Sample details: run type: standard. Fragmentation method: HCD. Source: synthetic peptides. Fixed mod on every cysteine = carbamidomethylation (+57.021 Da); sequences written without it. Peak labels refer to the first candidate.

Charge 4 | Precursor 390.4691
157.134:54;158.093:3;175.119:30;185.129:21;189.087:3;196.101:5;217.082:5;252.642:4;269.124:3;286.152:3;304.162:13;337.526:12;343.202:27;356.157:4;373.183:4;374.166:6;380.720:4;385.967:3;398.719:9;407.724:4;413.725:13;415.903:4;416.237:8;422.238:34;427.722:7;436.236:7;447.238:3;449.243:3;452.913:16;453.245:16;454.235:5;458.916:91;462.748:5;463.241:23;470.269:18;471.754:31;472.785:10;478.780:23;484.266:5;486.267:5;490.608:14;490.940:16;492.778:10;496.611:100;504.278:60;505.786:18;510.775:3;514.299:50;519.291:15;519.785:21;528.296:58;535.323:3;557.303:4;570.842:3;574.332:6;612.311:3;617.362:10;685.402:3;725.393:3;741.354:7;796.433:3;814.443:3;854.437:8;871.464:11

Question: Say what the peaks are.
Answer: [(175.12, "y(1)"), (304.16, "y(2)"), (196.10, "y(3)²⁺"), (504.28, "y(4)"), (252.64, "y(4)²⁺"), (617.36, "y(5)"), (415.90, "y(10)³⁺"), (458.92, "y(11)³⁺"), (496.61, "y(12)³⁺"), (185.13, "b(2)"), (470.27, "b(4)"), (557.30, "b(5)"), (685.40, "b(6)"), (343.20, "b(6)²⁺"), (814.44, "b(7)"), (407.72, "b(7)²⁺"), (471.75, "b(8)²⁺"), (528.30, "b(9)²⁺"), (158.09, "y(1)-NH3"), (286.15, "y(2)-H2O"), (373.18, "y(3)-H2O"), (374.17, "y(3)-NH3"), (486.27, "y(4)-H2O"), (492.78, "y(8)-H2O²⁺"), (453.25, "b(4)-NH3"), (796.43, "b(7)-H2O"), (398.72, "b(7)-H2O²⁺"), (462.75, "b(8)-H2O²⁺"), (463.24, "b(8)-NH3²⁺"), (519.29, "b(9)-H2O²⁺"), (519.79, "b(9)-NH3²⁺"), (157.13, "a(2)"), (385.97, "precursor-H2O⁴⁺"), (189.09, "int(SE-CO)"), (217.08, "int(SE)")]

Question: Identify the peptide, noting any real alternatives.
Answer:
  ALERSKEQLLSER (99%)

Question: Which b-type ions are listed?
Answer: b2, b4, b5, b6, b7, b8 and b9.

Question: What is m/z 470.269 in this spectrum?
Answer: The ion observed at m/z 470.269 is b(4). It represents the first 4 residues (ALER), charge 1+.

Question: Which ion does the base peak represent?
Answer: You are looking at y(12)³⁺ at m/z 496.611, which corresponds to the last 12 residues (LERSKEQLLSER), charge 3+.

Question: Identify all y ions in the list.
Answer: y1, y2, y3, y4, y5, y10, y11 and y12.